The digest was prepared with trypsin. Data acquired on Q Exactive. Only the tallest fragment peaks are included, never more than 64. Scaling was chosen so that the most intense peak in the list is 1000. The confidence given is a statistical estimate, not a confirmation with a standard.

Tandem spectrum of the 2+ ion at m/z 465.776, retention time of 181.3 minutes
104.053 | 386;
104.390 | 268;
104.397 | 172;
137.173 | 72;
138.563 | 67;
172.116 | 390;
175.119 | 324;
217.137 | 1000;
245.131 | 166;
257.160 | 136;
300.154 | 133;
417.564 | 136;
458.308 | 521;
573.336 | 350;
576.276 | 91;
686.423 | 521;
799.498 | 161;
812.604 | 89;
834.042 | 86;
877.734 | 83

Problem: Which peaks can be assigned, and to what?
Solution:
104.053	imm(M)
175.119	y1+
217.137	a2+
245.131	b2+
257.160	y2-NH3+
300.154	LDA internal
458.308	y4+
573.336	y5+
686.423	y6+
799.498	y7+

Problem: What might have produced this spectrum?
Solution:
1. MLLDALVR (0.99)

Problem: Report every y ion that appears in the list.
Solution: y1, y4, y5, y6 and y7.

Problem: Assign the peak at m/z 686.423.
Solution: m/z 686.423 is y6+: the last 6 residues (LDALVR), charge 1+.

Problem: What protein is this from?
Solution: Succinate dehydrogenase iron-sulfur subunit (L490_3451, A0ABR4RIG5), residues 37 to 44.